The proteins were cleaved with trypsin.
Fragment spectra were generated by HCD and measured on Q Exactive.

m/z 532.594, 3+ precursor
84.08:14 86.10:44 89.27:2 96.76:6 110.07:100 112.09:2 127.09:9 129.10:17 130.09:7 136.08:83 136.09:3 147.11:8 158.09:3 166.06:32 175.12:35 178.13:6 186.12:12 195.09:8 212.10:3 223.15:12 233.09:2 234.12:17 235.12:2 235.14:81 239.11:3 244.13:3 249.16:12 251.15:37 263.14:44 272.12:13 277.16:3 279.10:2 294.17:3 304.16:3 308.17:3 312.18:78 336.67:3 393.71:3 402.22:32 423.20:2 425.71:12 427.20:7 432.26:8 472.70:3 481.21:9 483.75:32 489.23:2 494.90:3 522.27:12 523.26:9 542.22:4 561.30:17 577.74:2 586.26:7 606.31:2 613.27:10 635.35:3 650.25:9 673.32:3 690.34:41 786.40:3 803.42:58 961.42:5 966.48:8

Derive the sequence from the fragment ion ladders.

The precursor ion at m/z 532.594 carries charge 3+, so its neutral mass is 1594.760 Da.

The y-ion series, read from the C-terminus, with a start of 19.018 (water plus a proton):
y1 175.12: +156.10 = R
y2 312.18: +137.06 = H
y3 427.20: +115.02 = D
y4 542.22: +115.02 = D
y5 613.27: +71.05 = A
y? 961.42: +348.15 = a gap (residues unknown)
From: last y ion; to: whole peptide (MH+); difference: 634.35 = a gap (residues unknown)

The b ions, taken from the N-terminus, build up from a proton (1.007):
b2 251.15: +250.14 = possibly H + L/I (order not shown)
b3 308.17: +57.02 = G
b4 423.20: +115.03 = D
b5 522.27: +99.07 = V
b6 635.35: +113.08 = L/I

Reading, N- to C-terminus: [250.14 Da]GDVL[348.15 Da]ADDHR (unresolved stretches are given as masses). Any L could be I.

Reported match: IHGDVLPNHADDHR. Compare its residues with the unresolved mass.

The gap of 250.14 is IH, calculated 250.143.
The gap of 348.15 is PNH, calculated 348.155.
Total: 1594.760 Da calculated, 1594.760 Da from the precursor.

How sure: high, 99%
Peak assignments: immonium L/I = 86.10 | immonium H = 110.07 | immonium R-NH3 = 112.09 | y1-NH3 = 158.09 | y1 = 175.12 | int HG = 195.09 | b4^2 = 212.10 | a2 = 223.15 | b2 = 251.15 | int GDV = 272.12 | y2-H2O = 294.17 | b3 = 308.17 | y2 = 312.18 | b4 = 423.20 | y3 = 427.20 | y8-NH3^2 = 472.70 | y8^2 = 481.21 | b9-NH3^2 = 483.75 | y13^3 = 494.90 | b5 = 522.27 | y4 = 542.22 | y5 = 613.27 | b6 = 635.35 | int PNHADD = 650.25 | y12^2 = 673.32 | y8 = 961.42 | b9-NH3 = 966.48
Another precursor seems to contribute: VYLEEKER, charge 2, m/z 533.28; its peaks: b2 = 263.14 | y2 = 304.16 | y3 = 432.26 | y4 = 561.30 | y5 = 690.34 | y6 = 803.42